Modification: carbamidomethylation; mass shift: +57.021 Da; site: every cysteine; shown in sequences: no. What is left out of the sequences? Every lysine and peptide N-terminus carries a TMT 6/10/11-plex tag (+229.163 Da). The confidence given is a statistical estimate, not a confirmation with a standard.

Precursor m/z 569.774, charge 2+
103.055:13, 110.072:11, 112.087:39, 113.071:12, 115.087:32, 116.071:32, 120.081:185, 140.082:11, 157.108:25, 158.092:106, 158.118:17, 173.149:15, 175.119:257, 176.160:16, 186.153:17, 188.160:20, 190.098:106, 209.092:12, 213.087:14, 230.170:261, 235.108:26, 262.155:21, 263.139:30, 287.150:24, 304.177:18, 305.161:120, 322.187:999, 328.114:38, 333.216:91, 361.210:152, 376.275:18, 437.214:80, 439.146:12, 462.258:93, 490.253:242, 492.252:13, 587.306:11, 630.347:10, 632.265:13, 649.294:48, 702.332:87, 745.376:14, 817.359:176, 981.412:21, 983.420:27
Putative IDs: {"MEPDDFR": "99%"}
Elemental formula: C46[13C]4H76N11[15N]O16S; Calculated monoisotopic mass: 1137.5327 Da; Bonds covered: 6 of 6; Protein match: Alpha-actinin-3 (Actn3, O88990); Precursor neutral mass: 1137.533 Da
Peak assignments:
103.055:13 ?, 110.072:11 ?, 112.087:39 imm. R-NH3, 113.071:12 ?, 115.087:32 ?, 116.071:32 ?, 120.081:185 imm. F, 140.082:11 ?, 157.108:25 y1-H2O, 158.092:106 y1-NH3, 158.118:17 ?, 173.149:15 ?, 175.119:257 y1, 176.160:16 ?, 186.153:17 ?, 188.160:20 ?, 190.098:106 ?, 209.092:12 ?, 213.087:14 int PD, 230.170:261 cleaved tag, 235.108:26 ?, 262.155:21 ?, 263.139:30 ?, 287.150:24 ?, 304.177:18 y2-H2O, 305.161:120 y2-NH3, 322.187:999 y2, 328.114:38 int PDD, 333.216:91 a1, 361.210:152 b1, 376.275:18 ?, 437.214:80 y3, 439.146:12 ?, 462.258:93 a2, 490.253:242 b2, 492.252:13 ?, 587.306:11 b3, 630.347:10 ?, 632.265:13 y5-NH3, 649.294:48 y5, 702.332:87 b4, 745.376:14 ?, 817.359:176 b5, 981.412:21 ?, 983.420:27 ?

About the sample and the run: This sample is of Mus musculus origin. Conditions of this sample: strain: C57BL/6 background; material: tibialis anterior muscle; health: mixed: healthy and Duchenne muscular dystrophy models; time: 16 weeks of age; multiplexed genotypes: wild type, mdx, mdx52 (3 mice each); fraction: IEF fraction 16. Digestion of the proteins employed trypsin. Fragmentation by HCD; spectra measured on Q Exactive.